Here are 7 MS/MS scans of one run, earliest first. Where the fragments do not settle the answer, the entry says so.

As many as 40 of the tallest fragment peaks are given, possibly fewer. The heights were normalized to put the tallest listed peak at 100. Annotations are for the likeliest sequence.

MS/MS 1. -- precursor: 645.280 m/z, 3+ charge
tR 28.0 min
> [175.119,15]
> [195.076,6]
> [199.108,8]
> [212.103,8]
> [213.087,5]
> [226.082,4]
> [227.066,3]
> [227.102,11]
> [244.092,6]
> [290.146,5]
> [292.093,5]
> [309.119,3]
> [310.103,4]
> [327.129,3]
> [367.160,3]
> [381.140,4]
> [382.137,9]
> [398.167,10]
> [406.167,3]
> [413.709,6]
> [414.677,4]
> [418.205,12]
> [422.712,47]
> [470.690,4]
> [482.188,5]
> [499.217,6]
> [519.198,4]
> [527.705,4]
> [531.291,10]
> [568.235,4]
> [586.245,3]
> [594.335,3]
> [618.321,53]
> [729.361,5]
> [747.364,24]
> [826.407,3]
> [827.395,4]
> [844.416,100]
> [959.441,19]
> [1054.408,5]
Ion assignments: y1 +R (175.119); y2 +D (290.146); y3 +Q (418.205); y4 +L (531.291); y5 +S (618.321); y6 +E (747.364); y7 +P (844.416); y7++ (422.712); y8 +D (959.441); b2 +NP (212.103); b3 +N(+0.98) (327.129); b4 +A (398.167); b5 +T (499.217); b6 +S (586.245); y7-H2O (826.407); y7-NH3 (827.395); y7-H2O++ (413.709); b2-NH3 (195.076); b3-H2O (309.119); b3-NH3 (310.103); b4-NH3 (381.140); b5-NH3 (482.188); b6-H2O (568.235); int(PE-CO) (199.108); int(PN(+0.98)) (213.087); int(PE) (227.102); int(QD) (244.092)
Top candidate: NPN(+0.98)ATSSSSQDPESLQDR [favoured, 65%]; N(+0.98)PNATSSSSQDPESLQDR [outside chance, 25%]
The doubt is over which residue is modified.

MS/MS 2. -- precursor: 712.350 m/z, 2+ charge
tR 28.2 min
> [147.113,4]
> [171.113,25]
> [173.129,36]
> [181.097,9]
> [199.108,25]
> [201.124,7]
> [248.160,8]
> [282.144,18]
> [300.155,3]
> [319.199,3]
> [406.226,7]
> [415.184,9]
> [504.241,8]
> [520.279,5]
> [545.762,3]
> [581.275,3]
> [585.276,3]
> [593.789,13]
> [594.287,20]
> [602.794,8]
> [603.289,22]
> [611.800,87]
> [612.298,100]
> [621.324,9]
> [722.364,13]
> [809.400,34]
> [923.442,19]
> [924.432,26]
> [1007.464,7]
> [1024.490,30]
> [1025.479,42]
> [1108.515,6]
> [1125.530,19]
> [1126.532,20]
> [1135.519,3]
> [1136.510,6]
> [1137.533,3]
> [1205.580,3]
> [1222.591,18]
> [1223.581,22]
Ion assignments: y1 +K (147.113); y2 +T (248.160); y3 +A (319.199); y4 +S (406.226); y5 +N (520.279); y6 +T (621.324); y7 +T (722.364); y8 +S (809.400); y9 +N(+0.98) (924.432); y10 +T (1025.479); y11 +T (1126.532); y12 +P (1223.581); y12++ (612.298); b2 +SL (201.124); y10-H2O (1007.464); y10-H2O++ (504.241); y11-H2O (1108.515); y12-H2O (1205.580); y12-H2O++ (603.289); a2 (173.129); int(PT-CO) (171.113); int(PT-H2O) (181.097); int(PT) (199.108); int(PTT-H2O) (282.144); int(PTT) (300.155); int(PTTN(+0.98)) (415.184)
Top candidate: SLPTTN(+0.98)STTNSATK [secure, 99%]

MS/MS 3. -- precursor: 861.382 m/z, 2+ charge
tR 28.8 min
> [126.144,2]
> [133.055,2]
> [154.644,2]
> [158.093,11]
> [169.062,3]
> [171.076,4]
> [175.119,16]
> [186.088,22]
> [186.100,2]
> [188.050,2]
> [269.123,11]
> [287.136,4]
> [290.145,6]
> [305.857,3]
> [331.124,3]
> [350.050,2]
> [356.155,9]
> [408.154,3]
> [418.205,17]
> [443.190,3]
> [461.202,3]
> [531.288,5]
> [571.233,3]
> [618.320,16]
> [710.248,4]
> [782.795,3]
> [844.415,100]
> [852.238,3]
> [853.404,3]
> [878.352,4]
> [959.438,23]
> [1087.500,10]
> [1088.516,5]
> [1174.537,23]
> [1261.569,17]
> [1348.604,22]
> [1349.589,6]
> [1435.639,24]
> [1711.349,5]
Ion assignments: y1 +R (175.119); y2 +D (290.145); y3 +Q (418.205); y4 +L (531.288); y5 +S (618.320); y7 +PE (844.415); y8 +D (959.438); y9 +Q (1087.500); y10 +S (1174.537); y11 +S (1261.569); y12 +S (1348.604); y13 +S (1435.639); b2 +NA (186.088); b3 +T (287.136); b5 +SS (461.202); b9 (878.352); b2-NH3 (169.062); b3-H2O (269.123); b4-H2O (356.155); b5-H2O (443.190); a2 (158.093); int(SQD) (331.124)
Top candidate: NATSSSSQDPESLQDR [secure, 99%]

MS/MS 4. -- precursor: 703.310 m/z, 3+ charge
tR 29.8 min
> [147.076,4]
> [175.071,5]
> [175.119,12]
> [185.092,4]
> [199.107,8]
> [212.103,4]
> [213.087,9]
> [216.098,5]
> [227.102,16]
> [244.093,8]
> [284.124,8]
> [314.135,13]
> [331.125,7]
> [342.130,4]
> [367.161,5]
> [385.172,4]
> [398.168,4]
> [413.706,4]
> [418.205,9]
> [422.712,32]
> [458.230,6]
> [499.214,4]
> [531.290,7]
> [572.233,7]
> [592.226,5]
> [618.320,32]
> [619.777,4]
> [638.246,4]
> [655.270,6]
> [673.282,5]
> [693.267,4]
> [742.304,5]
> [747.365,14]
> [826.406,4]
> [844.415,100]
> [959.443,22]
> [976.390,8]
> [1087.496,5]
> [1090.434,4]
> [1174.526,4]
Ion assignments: y1 +R (175.119); y3 +QD (418.205); y4 +L (531.290); y5 +S (618.320); y6 +E (747.365); y7 +P (844.415); y7++ (422.712); y8 +D (959.443); y9 +Q (1087.496); y10 +S (1174.526); b2 +SS (175.071); b6 (572.233); b7 +T (673.282); y7-H2O (826.406); y7-H2O++ (413.706); b7-H2O (655.270); b8-H2O (742.304); a2 (147.076); int(N(+0.98)P-CO) (185.092); int(PE-CO) (199.107); int(PN) (212.103); int(N(+0.98)P) (213.087); int(SQ) (216.098); int(PE) (227.102); int(QD) (244.093); int(PES) (314.135); int(SQD) (331.125); int(DPE) (342.130); int(N(+0.98)PNA) (398.168)
Top candidate: SSN(+0.98)PNATSSSSQDPESLQDR [uncertain, 55%]; SSNPN(+0.98)ATSSSSQDPESLQDR [outside chance, 30%]
The doubt is over which residue is modified.

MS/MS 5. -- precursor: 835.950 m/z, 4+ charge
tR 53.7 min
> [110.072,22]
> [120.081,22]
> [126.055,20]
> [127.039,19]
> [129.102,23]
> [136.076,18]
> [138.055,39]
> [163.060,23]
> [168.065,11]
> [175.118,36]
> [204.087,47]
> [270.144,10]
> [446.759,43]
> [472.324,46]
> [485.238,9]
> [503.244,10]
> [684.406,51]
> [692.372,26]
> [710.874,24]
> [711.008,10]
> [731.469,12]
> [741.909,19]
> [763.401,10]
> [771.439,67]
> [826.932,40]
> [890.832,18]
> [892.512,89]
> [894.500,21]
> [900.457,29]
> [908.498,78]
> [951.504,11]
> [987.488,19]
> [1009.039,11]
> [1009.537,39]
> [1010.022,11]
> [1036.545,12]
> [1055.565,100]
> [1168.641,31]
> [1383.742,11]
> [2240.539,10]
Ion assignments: y1 +R (175.118); y4 +LAI (472.324); y6 +PD (684.406); y7 +S (771.439); y8 +H (908.498); y9 +F (1055.565); y10 +I (1168.641); y12 +SQ (1383.742); y12++ (692.372); y13++ +V (741.909); b15-H2O++ (826.932); imm H (110.072); imm F (120.081)
Top candidate: (+42.01)-TC(+57.02)VHQALKGFTTKGVTSVSQIFHSPDLAIR [probable, 90%]

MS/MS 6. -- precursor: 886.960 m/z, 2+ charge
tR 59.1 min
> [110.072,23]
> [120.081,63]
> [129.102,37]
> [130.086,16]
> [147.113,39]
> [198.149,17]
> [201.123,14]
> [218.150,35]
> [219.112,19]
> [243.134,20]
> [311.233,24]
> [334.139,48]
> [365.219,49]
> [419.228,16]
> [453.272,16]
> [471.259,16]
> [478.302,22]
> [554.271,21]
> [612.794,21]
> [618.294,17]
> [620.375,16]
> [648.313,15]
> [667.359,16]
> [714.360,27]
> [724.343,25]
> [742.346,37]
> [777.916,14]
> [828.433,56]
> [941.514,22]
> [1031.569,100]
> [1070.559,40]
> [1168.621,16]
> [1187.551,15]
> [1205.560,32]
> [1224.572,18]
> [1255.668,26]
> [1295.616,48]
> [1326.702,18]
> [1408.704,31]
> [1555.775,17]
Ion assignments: y1 +K (147.113); y2 +A (218.150); y3 +F (365.219); y4 +I (478.302); y6 +AA (620.375); y9 +PWQ (1031.569); y10 +H (1168.621); y11 +S (1255.668); y12 +A (1326.702); y14++ +DI (777.916); b2 +FA (219.112); b3 +D (334.139); b7 (742.346); b11 (1224.572); b11++ (612.794); b12 +A (1295.616); b12++ (648.313); b13 +I (1408.704); b14 +F (1555.775); y1-H2O (129.102); y1-NH3 (130.086); y2-NH3 (201.123); b7-H2O (724.343); a7 (714.360); int(PWQAA) (554.271); int(PWQAAI) (667.359); imm H (110.072); imm F (120.081)
Top candidate: FADIASHPWQAAIFAK [secure, 99%]

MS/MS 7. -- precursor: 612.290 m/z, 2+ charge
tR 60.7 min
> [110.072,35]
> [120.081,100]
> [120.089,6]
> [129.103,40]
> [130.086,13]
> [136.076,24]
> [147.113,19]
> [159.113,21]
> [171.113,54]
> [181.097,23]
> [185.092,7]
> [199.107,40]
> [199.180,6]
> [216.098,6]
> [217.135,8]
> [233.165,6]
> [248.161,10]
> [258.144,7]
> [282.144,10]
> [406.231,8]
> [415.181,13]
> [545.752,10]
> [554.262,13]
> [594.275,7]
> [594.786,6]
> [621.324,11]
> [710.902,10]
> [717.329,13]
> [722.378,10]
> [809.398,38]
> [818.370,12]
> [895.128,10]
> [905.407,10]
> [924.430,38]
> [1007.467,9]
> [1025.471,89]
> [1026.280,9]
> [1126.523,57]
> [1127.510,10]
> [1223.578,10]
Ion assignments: y1 +K (147.113); y2 +T (248.161); y4 +SA (406.231); y6 +TN (621.324); y7 +T (722.378); y8 +S (809.398); y9 +N(+0.98) (924.430); y10 +T (1025.471); y11 +T (1126.523); b2 +PT (199.107); b4 +TN(+0.98) (415.181); y1-H2O (129.103); y1-NH3 (130.086); y10-H2O (1007.467); b2-H2O (181.097); b3-H2O (282.144); a2 (171.113); p (1223.578); int(TN) (216.098)
Top candidate: PTTN(+0.98)STTNSATK [secure, 99%]

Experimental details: This one is from Homo sapiens. The experiment used HCD for fragmentation.